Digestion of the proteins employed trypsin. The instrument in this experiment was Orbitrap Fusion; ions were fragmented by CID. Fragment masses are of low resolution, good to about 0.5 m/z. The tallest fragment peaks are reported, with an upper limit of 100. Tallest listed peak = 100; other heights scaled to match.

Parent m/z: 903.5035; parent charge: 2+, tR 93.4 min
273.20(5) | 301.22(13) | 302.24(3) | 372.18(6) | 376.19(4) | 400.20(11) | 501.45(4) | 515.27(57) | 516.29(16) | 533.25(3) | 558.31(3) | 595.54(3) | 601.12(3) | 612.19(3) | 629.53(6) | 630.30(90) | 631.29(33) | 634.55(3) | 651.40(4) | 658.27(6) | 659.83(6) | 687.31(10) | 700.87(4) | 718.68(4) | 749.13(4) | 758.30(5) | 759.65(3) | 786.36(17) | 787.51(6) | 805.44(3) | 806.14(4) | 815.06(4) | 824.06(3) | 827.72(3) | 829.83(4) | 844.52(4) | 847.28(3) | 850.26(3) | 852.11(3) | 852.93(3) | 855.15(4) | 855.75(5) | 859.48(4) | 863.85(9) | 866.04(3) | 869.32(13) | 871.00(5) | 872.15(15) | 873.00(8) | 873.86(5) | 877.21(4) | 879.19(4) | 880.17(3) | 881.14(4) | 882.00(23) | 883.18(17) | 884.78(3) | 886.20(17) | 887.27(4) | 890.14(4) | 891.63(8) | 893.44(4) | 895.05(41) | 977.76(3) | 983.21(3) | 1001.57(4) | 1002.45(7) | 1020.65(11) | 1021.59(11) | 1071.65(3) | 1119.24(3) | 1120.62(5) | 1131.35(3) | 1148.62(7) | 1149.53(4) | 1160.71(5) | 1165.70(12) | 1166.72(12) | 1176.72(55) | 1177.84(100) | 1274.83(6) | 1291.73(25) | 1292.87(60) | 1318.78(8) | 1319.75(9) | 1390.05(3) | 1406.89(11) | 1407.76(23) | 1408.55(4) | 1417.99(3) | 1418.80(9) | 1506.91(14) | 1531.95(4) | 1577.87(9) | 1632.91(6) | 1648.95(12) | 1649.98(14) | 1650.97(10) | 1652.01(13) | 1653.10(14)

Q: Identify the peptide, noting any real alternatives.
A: (tmt)-AVDDGVNTFK(ac)VLTR [very high]

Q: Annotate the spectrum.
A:
- 273.20: a1
- 301.22: b1
- 400.20: b2
- 515.27: b3
- 516.29: b3 M+1
- 630.30: b4
- 631.29: b4 M+1
- 658.27: y5
- 687.31: b5
- 786.36: b6
- 805.44: y6
- 1001.57: b8
- 1020.65: y8
- 1120.62: a9
- 1148.62: b9
- 1149.53: b9 M+1
- 1176.72: y10
- 1291.73: y11
- 1318.78: b10
- 1406.89: y12

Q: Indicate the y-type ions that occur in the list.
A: y5, y6, y8, y10, y11 and y12.

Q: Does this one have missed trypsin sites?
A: It has none.